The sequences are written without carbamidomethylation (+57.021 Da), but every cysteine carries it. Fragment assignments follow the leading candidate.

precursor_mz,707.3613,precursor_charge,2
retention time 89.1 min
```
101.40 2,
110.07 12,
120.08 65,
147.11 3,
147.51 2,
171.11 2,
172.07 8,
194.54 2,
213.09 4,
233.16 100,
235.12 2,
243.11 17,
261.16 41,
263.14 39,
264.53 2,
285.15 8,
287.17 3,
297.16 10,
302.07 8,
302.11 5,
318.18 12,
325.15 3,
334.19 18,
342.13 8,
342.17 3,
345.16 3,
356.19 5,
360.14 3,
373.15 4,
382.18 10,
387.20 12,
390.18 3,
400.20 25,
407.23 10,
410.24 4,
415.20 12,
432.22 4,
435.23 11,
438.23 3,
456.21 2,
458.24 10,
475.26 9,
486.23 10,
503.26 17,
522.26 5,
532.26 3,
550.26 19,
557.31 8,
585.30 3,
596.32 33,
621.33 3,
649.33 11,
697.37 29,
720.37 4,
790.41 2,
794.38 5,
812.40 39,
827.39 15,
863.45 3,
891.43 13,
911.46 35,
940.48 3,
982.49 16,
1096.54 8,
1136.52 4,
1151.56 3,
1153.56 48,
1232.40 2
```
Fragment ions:
110.07  imm(H)
120.08  imm(F)
171.11  internal-LG
172.07  internal-GN
233.16  a2
235.12  internal-HP
243.11  internal-GNA
261.16  b2
263.14  y2
285.15  internal-LGN
318.18  b3
334.19  internal-PVH
356.19  internal-LGNA
382.18  y3-18
400.20  y3
415.20  b4-17
432.22  b4
435.23  internal-TPVH
486.23  b5-17
503.26  b5
585.30  b6-17
596.32  y5
697.37  y6
794.38  y7-18
812.40  y7
911.46  y8
982.49  y9
1096.54  y10
1153.56  y11
Putative peptide: FLGNAVDTPVHPF [99%]
Modified residues: none; Molecular formula: C67H96N16O18; Calculated monoisotopic mass: 1412.7089 Da; Explained intensity: 74%; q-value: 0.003; Protein match: Phosphoglycerate kinase (pgk, A0A3Q8C902); Position in protein: 183-195; Measured neutral mass: 1412.708 Da; Termini: one end was not made by the enzyme; Stretches of unproven order: F1-L2, P9-V10, P12-F13

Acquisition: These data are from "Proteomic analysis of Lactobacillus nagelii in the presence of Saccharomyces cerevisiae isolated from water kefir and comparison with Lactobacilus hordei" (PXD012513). Conditions of this sample: organism: Liquorilactobacillus hordei; strain: TMW 1.1822; material: whole culture cells; treatment: none (single culture); time: 10 hour; medium: water kefir medium. Protein digestion was performed with trypsin. Mass spectrometer: Q Exactive HF. Fragmentation method: HCD.